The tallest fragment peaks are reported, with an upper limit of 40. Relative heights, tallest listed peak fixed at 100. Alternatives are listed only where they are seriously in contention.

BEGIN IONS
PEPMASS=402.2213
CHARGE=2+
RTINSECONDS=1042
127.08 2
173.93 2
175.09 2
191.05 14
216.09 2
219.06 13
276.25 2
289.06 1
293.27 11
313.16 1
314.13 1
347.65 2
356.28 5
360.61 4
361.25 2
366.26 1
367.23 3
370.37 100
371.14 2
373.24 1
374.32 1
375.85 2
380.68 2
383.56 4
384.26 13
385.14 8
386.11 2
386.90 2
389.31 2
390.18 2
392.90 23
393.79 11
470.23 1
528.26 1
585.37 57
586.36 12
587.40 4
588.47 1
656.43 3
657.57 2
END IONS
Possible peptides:
- M[Oxidation]APVIEK | firm, 99%
PTMs: oxidation on M1 | Calculated monoisotopic mass: 802.4259 Da | Precursor error: +2.7 ppm | Backbone bonds with an ion: 3 of 6 | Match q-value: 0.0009 | Source protein: Large ribosomal subunit protein uL22 (rplV, A0A4Q0SVP9) | Observed mass: 802.428 Da | Order not fixed by the main ion series: P3-V4, I5-K7
Annotated peaks:
ion	m/z
a2+	191.05
b2+	219.06
y5++	293.27
y3+	389.31
y5+	585.37
y5+ isotope	586.36
y6+	656.43

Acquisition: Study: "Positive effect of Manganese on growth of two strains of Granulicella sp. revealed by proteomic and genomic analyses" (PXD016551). The biological material was derived from Granulicella sp. Experimental condition: strain: WH15; genome: CP042596; material: cells (cytosolic protein extract); time: day 4 of growth; medium: PSYL5 medium. Digestion of the proteins employed trypsin. The measurements used LTQ Orbitrap Velos as the mass spectrometer and CID for fragmentation. Low-resolution MS/MS; allow 0.5 m/z on fragment masses.